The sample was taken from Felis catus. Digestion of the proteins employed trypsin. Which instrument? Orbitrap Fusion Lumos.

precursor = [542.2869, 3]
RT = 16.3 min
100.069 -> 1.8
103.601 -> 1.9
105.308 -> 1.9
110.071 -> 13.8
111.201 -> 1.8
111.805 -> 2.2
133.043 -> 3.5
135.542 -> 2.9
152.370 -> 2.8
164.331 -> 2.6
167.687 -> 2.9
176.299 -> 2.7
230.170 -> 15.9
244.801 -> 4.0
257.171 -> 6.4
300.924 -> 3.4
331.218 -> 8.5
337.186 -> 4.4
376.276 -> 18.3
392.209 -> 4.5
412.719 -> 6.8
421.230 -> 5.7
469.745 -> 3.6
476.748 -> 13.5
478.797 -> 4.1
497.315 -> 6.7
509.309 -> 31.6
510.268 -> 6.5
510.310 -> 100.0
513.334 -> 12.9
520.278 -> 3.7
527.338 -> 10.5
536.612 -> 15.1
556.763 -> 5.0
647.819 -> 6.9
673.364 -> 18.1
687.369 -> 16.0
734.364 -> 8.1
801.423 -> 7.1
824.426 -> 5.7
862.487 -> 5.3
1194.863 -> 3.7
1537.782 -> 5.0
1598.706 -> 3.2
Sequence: (+229.16)-TPVC(+57.02)HQC(+57.02)HK(+229.16) - 0.99
PTMs: a TMT 6/10/11-plex tag on the N-terminus, carbamidomethylation on C4, carbamidomethylation on C7 and a TMT 6/10/11-plex tag on K9
Chemical formula: C63[13C]8H115N19[15N]2O18S2
Calculated mass: 1623.8379 Da
Error: +0.6 ppm
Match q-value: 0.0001
Interpreted peaks: 110.071 Imm-H, 133.043 Imm-C(cam), 230.170 tag ion, 257.171 y2++, 331.218 b1, 337.186 y3++, 376.276 y1, 412.719 b5++, 469.745 y5++, 476.748 b6++, 513.334 y2, 527.338 b3, 536.612 precursor-NH3+++, 556.763 b7++, 647.819 y8++, 673.364 y3, 687.369 b4, 801.423 y4, 824.426 b5